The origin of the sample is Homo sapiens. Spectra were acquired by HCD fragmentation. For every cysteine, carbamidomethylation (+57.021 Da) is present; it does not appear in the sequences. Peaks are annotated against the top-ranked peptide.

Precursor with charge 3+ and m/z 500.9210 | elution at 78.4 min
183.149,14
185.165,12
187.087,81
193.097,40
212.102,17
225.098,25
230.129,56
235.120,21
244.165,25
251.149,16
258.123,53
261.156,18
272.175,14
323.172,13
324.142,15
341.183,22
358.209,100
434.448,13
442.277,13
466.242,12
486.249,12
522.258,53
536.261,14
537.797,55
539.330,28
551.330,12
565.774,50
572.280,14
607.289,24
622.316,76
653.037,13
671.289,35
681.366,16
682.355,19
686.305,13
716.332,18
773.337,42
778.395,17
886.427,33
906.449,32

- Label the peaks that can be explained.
  - y2, 261.16
- y3, 358.21
- y6, 778.40
- y7, 906.45
- y8²⁺, 522.26
- y9²⁺, 565.77
- y10²⁺, 622.32
- b2, 258.12
- y3-NH3, 341.18
- a2, 230.13
- int. PN, 212.10
- int. SH, 225.10
- int. ISHQ, 466.24

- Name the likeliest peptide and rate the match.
  1. AWISHQCFLPNK	0.99

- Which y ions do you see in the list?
  y2, y3, y6, y7, y8, y9 and y10.

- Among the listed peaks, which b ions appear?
  b2.

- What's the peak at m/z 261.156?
  The signal at m/z 261.156 is annotated y2: the last 2 residues (NK), charge 1+.

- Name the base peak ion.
  The m/z 358.209 peak is y3, meaning the last 3 residues (PNK), charge 1+.